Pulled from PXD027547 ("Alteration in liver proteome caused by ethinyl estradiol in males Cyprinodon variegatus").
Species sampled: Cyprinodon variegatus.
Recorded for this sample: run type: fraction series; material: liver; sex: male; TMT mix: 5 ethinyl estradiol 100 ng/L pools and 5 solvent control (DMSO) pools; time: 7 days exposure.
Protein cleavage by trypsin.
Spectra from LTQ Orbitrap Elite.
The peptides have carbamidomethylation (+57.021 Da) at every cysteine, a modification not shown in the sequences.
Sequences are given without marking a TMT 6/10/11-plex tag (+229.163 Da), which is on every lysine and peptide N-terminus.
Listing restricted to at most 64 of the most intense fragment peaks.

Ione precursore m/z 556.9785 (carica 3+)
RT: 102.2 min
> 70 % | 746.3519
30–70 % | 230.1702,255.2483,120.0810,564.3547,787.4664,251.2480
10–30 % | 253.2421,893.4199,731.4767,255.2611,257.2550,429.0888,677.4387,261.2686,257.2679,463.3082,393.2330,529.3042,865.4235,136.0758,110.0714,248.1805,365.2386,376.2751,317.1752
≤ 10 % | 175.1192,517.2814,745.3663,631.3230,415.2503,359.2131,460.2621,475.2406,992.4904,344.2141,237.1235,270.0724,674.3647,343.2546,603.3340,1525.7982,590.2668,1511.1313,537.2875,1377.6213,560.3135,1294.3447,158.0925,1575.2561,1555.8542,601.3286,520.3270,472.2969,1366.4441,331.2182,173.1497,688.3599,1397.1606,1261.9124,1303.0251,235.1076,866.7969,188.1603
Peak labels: y1 +K at 376.2751, y2 +S at 463.3082, y3 +T at 564.3547, y4 +I at 677.4387, b1 +Q[Deamidated] at 359.2131, b2 +T at 460.2621, b3 +G at 517.2814, b4 +N at 631.3230, b5 +D at 746.3519, b6 +F at 893.4199, b7 +V at 992.4904, a1 at 331.2182, a4 at 603.3340, a6 at 865.4235, immonium F at 120.0810, cleaved tag at 230.1702
Peptide candidates:
- Q[Deamidated]TGNDFVITSK: 99%
Formula: C68[13C]8H123N15[15N]2O24
Precursor mass error: +0.0 ppm
Explained intensity: 44%
Cleavages seen: 10 of 10
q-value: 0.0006
Protein match: Fatty acid-binding protein, liver-type (A0A3Q2GN34)
Residues: 43-53
Taxon: Cyprinodon variegatus
Observed mass: 1667.914 Da